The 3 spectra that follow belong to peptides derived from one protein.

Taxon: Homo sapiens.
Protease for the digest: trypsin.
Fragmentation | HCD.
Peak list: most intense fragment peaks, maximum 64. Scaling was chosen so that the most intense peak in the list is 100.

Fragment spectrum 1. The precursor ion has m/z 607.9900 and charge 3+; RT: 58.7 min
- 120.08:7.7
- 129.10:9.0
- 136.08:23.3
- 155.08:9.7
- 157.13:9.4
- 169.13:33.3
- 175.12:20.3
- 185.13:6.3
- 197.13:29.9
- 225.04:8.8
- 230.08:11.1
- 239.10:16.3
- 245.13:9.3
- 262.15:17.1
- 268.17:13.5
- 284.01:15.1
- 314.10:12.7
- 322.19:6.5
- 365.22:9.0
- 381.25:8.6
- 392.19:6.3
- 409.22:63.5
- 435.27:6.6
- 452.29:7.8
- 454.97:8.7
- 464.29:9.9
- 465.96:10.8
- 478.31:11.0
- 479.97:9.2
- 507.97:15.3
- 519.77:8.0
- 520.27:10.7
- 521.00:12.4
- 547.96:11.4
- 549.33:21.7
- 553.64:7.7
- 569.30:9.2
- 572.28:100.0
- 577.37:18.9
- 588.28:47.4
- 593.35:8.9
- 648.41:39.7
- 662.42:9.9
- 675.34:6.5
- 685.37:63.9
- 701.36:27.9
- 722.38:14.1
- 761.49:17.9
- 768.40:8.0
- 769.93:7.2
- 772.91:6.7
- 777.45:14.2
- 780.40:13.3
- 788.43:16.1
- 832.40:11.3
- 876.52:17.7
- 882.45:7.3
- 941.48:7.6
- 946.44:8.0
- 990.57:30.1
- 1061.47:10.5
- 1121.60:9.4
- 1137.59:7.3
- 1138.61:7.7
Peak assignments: 175.12: y1 | 262.15: y2 | 409.22: y3 | 572.28: y4 | 685.37: y5 | 832.40: y6 | 946.44: y7 | 1061.47: y8 | 197.13: b2 | 464.29: b5 | 577.37: b6 | 648.41: b7 | 761.49: b8 | 876.52: b9 | 990.57: b10 | 1137.59: b11 | 245.13: y2-NH3 | 392.19: y3-NH3 | 768.40: y6-CH4SO | 882.45: y7-CH4SO | 169.13: a2 | 155.08: int PG | 157.13: int LA-CO | 185.13: int LA | 230.08: int DN | 268.17: int PGL | 365.22: int PPGL | 381.25: int PGLL | 452.29: int PGLLA | 478.31: int PPGLL | 120.08: immonium F | 136.08: immonium Y | 1138.61: b11 M+1
Leading candidate: VPPGLLALDNM(ox)LYFSR
Match probability: 98%

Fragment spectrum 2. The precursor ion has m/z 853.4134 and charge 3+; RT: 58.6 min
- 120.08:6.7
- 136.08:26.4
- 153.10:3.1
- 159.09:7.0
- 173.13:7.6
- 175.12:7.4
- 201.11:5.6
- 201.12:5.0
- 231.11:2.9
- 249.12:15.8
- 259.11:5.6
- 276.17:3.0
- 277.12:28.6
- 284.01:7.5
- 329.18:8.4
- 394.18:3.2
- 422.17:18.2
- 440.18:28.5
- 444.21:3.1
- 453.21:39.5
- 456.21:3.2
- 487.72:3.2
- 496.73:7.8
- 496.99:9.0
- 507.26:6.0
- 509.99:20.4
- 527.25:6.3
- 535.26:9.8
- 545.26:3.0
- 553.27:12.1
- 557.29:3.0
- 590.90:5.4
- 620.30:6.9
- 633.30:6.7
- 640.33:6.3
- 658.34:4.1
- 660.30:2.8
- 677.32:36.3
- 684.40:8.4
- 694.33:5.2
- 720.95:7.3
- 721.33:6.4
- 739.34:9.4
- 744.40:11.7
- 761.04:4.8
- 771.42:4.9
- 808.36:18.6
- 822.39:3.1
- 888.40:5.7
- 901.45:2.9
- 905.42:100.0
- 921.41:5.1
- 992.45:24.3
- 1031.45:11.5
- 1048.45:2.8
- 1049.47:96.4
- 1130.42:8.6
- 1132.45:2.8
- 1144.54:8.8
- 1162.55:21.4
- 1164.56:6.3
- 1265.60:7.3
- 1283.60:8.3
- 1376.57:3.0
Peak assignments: 175.12: y1 | 276.17: y2 | 620.30: y5 | 677.32: y6 | 808.36: y7 | 905.42: y8 | 453.21: y8(2+) | 992.45: y9 | 496.73: y9(2+) | 1049.47: y10 | 1162.55: y11 | 277.12: b2 | 440.18: b3 | 553.27: b4 | 739.34: b5 | 1283.60: b11 | 660.30: y6-NH3 | 444.21: y8-H2O(2+) | 487.72: y9-H2O(2+) | 1031.45: y10-H2O | 1144.54: y11-H2O | 901.45: y18-H2O(2+) | 259.11: b2-H2O | 422.17: b3-H2O | 535.26: b4-H2O | 721.33: b5-H2O | 822.39: b6-H2O | 249.12: a2 | 173.13: int LS-CO | 201.12: int LS | 329.18: int GLSA | 120.08: immonium F | 136.08: immonium Y | 159.09: immonium W
Leading candidate: EFYLWTDGLSALLGSPMGSEQTR
Match probability: 99%

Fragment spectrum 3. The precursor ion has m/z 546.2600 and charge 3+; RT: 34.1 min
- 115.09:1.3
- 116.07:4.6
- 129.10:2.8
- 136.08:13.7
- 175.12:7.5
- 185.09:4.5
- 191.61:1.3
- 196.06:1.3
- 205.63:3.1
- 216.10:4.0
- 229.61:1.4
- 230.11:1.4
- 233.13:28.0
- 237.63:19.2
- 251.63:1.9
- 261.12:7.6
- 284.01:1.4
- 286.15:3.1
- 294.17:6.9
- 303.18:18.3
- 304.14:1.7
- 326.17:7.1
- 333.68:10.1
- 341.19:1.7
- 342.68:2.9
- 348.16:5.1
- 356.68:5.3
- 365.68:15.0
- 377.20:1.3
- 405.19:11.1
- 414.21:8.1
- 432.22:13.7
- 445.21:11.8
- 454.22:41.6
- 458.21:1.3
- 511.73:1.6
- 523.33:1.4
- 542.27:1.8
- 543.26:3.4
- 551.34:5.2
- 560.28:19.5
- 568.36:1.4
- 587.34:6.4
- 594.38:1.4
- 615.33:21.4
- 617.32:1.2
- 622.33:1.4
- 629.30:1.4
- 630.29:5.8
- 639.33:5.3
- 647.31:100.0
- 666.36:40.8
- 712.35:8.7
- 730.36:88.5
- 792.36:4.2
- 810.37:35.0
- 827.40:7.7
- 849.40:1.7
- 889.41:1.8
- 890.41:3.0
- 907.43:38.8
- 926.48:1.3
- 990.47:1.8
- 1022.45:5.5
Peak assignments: 175.12: y1 | 303.18: y2 | 432.22: y3 | 560.28: y4 | 647.31: y5 | 810.37: y6 | 907.43: y7 | 454.22: y7(2+) | 1022.45: y8 | 511.73: y8(2+) | 304.14: b2 | 405.19: b3 | 251.63: b4(2+) | 615.33: b5 | 730.36: b6 | 365.68: b6(2+) | 827.40: b7 | 414.21: b7(2+) | 990.47: b8 | 286.15: y2-NH3 | 542.27: y4-H2O | 543.26: y4-NH3 | 629.30: y5-H2O | 630.29: y5-NH3 | 792.36: y6-H2O | 889.41: y7-H2O | 445.21: y7-H2O(2+) | 341.19: b3-CH4SO | 666.36: b6-CH4SO | 712.35: b6-H2O | 356.68: b6-H2O(2+) | 377.20: a3 | 587.34: a5 | 216.10: int SQ | 233.13: int PY-CO | 261.12: int PY | 326.17: int PLD | 348.16: int PYS | 136.08: immonium Y
Leading candidate: M(ox)RTPLDPYSQEQR
Match probability: 90%

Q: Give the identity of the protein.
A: Engulfment and cell motility protein 3 (ELMO3, Q96BJ8).

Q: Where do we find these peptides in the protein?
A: MRTPLDPYSQEQR (297-309), VPPGLLALDNMLYFSR (361-376), EFYLWTDGLSALLGSPMGSEQTR (650-672).

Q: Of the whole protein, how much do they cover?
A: They cover 7% of the protein, 52 of its 720 residues.